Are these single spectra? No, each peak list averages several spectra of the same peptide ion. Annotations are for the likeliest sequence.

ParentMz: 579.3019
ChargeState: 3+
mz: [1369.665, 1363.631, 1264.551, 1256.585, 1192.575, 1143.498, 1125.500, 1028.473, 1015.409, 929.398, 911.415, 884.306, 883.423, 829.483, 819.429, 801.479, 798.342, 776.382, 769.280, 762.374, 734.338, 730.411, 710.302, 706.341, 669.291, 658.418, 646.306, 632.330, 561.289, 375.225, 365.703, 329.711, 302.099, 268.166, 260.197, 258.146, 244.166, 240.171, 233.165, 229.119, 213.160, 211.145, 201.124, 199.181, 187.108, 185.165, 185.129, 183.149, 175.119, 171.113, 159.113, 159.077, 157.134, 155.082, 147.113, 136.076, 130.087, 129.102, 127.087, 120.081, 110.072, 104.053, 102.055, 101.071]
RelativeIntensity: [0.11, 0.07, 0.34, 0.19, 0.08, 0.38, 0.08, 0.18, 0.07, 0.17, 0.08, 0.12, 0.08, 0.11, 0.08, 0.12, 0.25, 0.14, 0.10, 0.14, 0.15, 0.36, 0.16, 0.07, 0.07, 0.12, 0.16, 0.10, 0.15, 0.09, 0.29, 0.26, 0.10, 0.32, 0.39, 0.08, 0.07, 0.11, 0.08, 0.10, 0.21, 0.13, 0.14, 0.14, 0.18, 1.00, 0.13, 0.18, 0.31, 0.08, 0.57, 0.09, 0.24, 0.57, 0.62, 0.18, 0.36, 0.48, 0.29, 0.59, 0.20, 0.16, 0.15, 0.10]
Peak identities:
m/z 147.113: y1
m/z 260.197: y2
m/z 375.225: y3
m/z 561.289: y5
m/z 632.330: y6
m/z 776.382: y8
m/z 1143.498: y11
m/z 1256.585: y12
m/z 1369.665: y13
m/z 762.374: y15^2+
m/z 213.160: b2
m/z 730.411: b7
m/z 829.483: b8
m/z 129.102: y1-H2O
m/z 130.087: y1-NH3
m/z 185.165: a2
m/z 801.479: a8
m/z 268.166: GPL internal
m/z 302.099: GED internal
m/z 102.055: imm(E)
m/z 104.053: imm(M)
Best candidate: LVGPLIDVMGSAGEDLK with a sodium ion in place of a proton (+21.982 Da) (unlocalised) [99%]
Protein match: Alanine--tRNA ligase (alaS, P00957)
Position in protein: 334-350
Protein's organism: Escherichia coli

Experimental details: Derived from Escherichia coli. The data were collected using HCD fragmentation.